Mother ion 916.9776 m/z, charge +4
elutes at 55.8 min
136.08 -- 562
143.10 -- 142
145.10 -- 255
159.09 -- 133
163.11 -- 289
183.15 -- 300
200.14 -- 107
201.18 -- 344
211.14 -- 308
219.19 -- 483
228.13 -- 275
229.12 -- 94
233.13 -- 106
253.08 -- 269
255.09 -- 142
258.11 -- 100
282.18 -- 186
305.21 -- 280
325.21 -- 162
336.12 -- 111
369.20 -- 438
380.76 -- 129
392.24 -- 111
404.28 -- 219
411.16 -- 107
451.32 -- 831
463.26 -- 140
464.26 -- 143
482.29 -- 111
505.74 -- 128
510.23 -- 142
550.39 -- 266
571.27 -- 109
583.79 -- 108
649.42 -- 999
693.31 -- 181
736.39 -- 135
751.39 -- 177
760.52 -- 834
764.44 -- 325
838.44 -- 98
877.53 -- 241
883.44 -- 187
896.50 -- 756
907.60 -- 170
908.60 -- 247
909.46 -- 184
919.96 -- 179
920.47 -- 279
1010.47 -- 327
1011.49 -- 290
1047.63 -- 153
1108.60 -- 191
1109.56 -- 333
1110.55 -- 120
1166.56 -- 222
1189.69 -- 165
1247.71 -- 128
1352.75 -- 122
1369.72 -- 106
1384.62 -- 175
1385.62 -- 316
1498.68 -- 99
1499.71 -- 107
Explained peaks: 136.08 (imm Y), 258.11 (int. DAA), 305.21 (tag ion), 325.21 (y3^2), 336.12 (int. GYD), 404.28 (b1), 451.32 (y1), 649.42 (y3), 751.39 (b4), 764.44 (y4), 838.44 (b5), 877.53 (y5), 1010.47 (b7), 1047.63 (y7), 1109.56 (b8), 1166.56 (b9), 1247.71 (y9)
Proposed peptides: {"(itraq8)-VM(ox)EASGDVGYDAATGTFVNLVEAGIIDPTK(itraq8)": "90%"}
Elemental formula: C147[13C]14H258N38[15N]2O54S | Monoisotopic mass: 3663.8803 Da | Share of listed intensity explained: 34% | Bonds covered: 12 of 29 | Neutral mass: 3663.881 Da

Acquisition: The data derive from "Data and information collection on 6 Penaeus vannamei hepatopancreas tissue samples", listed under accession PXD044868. Material from Penaeus vannamei was analysed. Sample details: material: hepatopancreas; treatment: white spot syndrome virus infection; time: 12 h post infection. Proteins were subjected to digestion with trypsin. Measurements were performed with Q Exactive HF as the instrument.